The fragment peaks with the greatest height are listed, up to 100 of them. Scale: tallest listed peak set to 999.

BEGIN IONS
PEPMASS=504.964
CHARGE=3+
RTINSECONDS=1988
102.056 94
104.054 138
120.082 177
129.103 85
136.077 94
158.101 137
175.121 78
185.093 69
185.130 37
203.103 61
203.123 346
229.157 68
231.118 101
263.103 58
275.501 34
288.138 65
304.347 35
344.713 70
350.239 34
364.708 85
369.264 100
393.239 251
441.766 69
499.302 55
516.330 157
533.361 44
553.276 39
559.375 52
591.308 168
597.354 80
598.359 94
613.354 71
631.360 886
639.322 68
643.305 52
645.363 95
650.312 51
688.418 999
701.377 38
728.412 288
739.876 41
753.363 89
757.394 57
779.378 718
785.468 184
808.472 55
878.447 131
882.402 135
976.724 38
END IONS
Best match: RVIFDPPPGLFVR (99%)
Modified residues: none; Chemical formula: C73H113N19O16; Bond coverage: 6 of 12; Measured neutral mass: 1511.870 Da; Peptide ends: one end was not made by the enzyme
Assignments: 120.08 imm. F, 175.12 y1, 263.10 internal FD, 344.71 y6++, 364.71 b6++, 369.26 b3, 393.24 y7++, 441.77 y8++, 499.30 b4-NH3, 516.33 b4, 613.35 b5-H2O, 631.36 b5, 688.42 y6, 728.41 b6, 785.47 y7

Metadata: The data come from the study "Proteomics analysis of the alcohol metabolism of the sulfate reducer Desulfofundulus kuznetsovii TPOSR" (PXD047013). Derived from Desulfofundulus sp. TPOSR. Recorded for this sample: strain: TPOSR (DSM 110707); genome: GCF_011393055.1; material: cells; treatment: methanol (20 mM) as electron donor; time: mid-exponential phase. Peptides were generated by digestion with trypsin. Acquisition details: instrument Orbitrap Exploris 480, fragmentation HCD.